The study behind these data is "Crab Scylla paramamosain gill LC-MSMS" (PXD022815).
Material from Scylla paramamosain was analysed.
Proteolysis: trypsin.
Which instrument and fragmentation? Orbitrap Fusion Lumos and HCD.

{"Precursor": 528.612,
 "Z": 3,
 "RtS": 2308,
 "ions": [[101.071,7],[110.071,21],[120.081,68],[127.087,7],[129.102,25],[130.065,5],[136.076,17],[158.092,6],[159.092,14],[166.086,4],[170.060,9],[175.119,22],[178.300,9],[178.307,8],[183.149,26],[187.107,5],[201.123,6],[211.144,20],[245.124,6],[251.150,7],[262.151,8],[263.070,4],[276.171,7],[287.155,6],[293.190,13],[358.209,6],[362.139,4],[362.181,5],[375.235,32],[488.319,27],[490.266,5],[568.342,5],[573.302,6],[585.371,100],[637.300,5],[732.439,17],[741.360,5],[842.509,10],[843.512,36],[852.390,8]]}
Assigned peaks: 101.071: imm(Q), 120.081: imm(F), 158.092: y1-NH3, 175.119: y1, 183.149: internal-PI-CO, 201.123: internal-IS, 211.144: internal-PI, 245.124: y2-NH3, 262.151: y2, 263.070: internal-DM[Oxidation], 276.171: b2, 293.190: y5++, 358.209: b3-NH3, 362.139: internal-VDM[Oxidation], 375.235: b3, 488.319: y4, 490.266: b4, 568.342: y5-NH3, 573.302: b5-CH4SO, 585.371: y5, 637.300: b5, 732.439: y6, 852.390: b7
Candidates, best first:
- FKVDM[Oxidation]SQFPIISR, 99%
Mods: oxidation on M5 | Calculated mass: 1582.8177 Da | Matched intensity: 68% | Bond coverage: 9 of 12 | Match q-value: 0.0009